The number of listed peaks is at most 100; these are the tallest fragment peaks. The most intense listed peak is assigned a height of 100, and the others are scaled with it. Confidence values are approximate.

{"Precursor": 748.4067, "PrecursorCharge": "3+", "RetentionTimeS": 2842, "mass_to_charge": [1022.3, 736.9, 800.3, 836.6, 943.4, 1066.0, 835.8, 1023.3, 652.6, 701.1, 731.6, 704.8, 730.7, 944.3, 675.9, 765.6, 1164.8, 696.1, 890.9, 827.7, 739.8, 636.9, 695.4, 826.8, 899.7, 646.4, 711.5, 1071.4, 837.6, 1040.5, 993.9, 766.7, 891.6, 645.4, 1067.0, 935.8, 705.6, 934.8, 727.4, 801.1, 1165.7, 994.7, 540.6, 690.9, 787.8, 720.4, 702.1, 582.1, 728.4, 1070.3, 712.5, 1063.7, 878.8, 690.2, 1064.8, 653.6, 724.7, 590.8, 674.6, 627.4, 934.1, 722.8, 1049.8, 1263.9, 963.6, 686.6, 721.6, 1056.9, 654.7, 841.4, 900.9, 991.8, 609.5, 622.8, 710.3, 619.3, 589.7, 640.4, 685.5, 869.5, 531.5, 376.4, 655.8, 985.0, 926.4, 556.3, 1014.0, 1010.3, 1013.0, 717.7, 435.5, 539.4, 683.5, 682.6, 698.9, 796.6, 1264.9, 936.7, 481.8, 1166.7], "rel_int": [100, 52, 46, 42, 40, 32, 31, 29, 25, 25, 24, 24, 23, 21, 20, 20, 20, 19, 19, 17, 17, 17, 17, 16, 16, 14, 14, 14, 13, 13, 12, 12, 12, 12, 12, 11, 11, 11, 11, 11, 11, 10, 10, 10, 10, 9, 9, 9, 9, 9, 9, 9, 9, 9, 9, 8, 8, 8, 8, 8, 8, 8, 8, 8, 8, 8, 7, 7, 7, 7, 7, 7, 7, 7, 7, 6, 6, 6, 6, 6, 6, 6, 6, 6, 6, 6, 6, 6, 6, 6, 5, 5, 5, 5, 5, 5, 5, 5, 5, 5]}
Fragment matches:
376.4 y4
540.6 b11^2
556.3 b6-H2O
590.8 b12^2
627.4 b7-H2O
645.4 b7
652.6 y6
653.6 y6 isotope
701.1 y14^2
704.8 b15^2
765.6 y7
766.7 y7 isotope
796.6 b17^2
800.3 y16^2
835.8 y17^2
836.6 y8
837.6 y8 isotope
899.7 y18^2
935.8 y9
936.7 y9 isotope
943.4 y19^2
993.9 y20^2
1022.3 y21^2
1063.7 y11
1066.0 y22^2
1164.8 y12
1165.7 y12 isotope
1263.9 y13
1264.9 y13 isotope
ID: LSGTSQATPHVTGAVALYLGATK
Match confidence: 99%
Next best: none
Modifications: none | Formula: C99H163N27O32 | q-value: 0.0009 | Protein match: Peptidase, S8/S53 subfamily protein (ACA1_316750, L8GLP0) | Location: 263-285 | Protein's organism: Acanthamoeba castellanii | Order not fixed by the main ion series: T8-P9, G13-A14, Y18-L19, G20-K23

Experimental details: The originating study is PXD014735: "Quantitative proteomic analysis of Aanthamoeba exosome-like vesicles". The sample was obtained from Acanthamoeba castellanii. Sample details: strain: ATCC 30010; material: extracellular vesicles from culture supernatant; medium: PYG medium (proteose peptone yeast extract glucose); extract: exosome-like vesicle protein, trypsin digest, desalted. Digestion of the proteins employed trypsin. The instrument was LTQ Orbitrap, and the fragmentation method was CID. MS2 resolution: low (0.5 m/z tolerance).